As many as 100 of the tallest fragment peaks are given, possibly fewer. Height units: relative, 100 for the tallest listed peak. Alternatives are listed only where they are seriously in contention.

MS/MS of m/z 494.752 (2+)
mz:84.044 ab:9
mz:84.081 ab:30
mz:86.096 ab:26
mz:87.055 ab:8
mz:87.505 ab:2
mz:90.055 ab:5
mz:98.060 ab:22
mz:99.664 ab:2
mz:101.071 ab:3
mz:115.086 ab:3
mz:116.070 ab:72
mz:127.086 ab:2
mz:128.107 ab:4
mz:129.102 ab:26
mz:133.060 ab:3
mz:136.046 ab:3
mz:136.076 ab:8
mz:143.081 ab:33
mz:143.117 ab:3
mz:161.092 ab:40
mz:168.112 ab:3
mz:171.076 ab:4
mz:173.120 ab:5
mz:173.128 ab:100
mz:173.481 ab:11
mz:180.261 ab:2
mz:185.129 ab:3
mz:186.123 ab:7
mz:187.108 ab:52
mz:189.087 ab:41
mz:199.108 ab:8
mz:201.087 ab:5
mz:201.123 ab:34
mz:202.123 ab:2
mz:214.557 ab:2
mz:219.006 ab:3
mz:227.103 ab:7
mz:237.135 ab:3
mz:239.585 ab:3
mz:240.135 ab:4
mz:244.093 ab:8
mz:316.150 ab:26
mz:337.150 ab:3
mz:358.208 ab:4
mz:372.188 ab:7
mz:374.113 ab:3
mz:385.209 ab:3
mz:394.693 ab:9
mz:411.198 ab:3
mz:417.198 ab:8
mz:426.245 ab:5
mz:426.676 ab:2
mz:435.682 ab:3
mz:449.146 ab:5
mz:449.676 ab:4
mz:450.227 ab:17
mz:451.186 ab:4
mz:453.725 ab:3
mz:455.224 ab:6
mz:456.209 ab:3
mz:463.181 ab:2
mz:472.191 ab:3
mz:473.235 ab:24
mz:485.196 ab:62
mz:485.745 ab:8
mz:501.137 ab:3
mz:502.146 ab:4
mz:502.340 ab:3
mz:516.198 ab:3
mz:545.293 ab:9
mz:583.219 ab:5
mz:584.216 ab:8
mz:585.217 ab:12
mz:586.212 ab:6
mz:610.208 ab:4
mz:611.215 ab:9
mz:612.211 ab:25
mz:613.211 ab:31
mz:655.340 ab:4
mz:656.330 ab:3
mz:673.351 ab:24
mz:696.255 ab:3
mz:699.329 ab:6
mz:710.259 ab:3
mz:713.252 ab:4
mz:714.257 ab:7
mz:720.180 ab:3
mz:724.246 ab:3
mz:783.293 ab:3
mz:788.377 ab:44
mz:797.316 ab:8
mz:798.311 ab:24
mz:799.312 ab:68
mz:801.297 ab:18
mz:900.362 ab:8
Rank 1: SLDQKTPEA [secure, 99%]
Molecular formula: C41H69N11O17 | Intensity explained: 34% | Bond coverage: 6 of 8 | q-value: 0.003 | Residues whose order the peaks leave open: S1-L2, P7-E8
Labelled peaks: [(84.044, "immonium E-H2O"), (84.081, "immonium K-NH3"), (86.096, "immonium L/I"), (90.055, "y1"), (101.071, "immonium Q"), (173.128, "a2"), (201.087, "y2-H2O"), (201.123, "b2"), (316.150, "b3"), (358.208, "QKT internal"), (372.188, "DQK internal"), (394.693, "y7(2+)"), (417.198, "y4"), (450.227, "b8(2+)"), (473.235, "DQKT internal"), (485.745, "p-H2O(2+)"), (545.293, "y5"), (655.340, "b6-H2O"), (656.330, "b6-NH3"), (673.351, "b6"), (788.377, "y7")]

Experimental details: Taxon: Homo sapiens. The sample: run type: fraction series; strain: SK-N-MC expressing HLA-A*02:01; material: cells; health: Ewing sarcoma; treatment: interferon gamma; dose: 100 IU/mL; time: 24 h; extract: HLA class I peptides (bb7.2 immunoprecipitation); fraction: 8. These are peptides measured without any protease digest. Mass spectrometer: Orbitrap Fusion. Fragmentation method: HCD.